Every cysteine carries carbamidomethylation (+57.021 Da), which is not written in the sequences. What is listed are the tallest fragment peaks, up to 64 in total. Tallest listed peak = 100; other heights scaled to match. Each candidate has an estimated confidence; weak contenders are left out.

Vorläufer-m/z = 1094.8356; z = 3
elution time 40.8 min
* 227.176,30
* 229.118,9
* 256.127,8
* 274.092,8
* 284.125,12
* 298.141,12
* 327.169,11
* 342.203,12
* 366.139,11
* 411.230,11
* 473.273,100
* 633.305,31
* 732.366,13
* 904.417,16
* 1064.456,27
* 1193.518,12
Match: ILDSVEDNYIVLNKDDNEECGDVCPGTAK
Conf.: very likely, 90%
Modifications: only the fixed ones
Theoretical neutral mass: 3281.4704 Da
Error: +4.4 ppm
Explained intensity: 83%
Backbone bonds with an ion: 7 of 28
Interpreted peaks:
* 227.176 = b2
* 229.118 = LD internal
* 256.127 = PGT internal
* 327.169 = PGTA internal
* 342.203 = b3
* 411.230 = b4-H2O
* 473.273 = y5
* 633.305 = y6
* 732.366 = y7
* 904.417 = y9
* 1064.456 = y10

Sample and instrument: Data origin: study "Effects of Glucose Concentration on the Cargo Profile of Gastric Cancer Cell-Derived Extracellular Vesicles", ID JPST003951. The sample was taken from Mus musculus. The sample: strain: GAN-KP gastric cancer cells; material: extracellular vesicles from conditioned medium. Enzyme: trypsin. Instrument used: Q Exactive.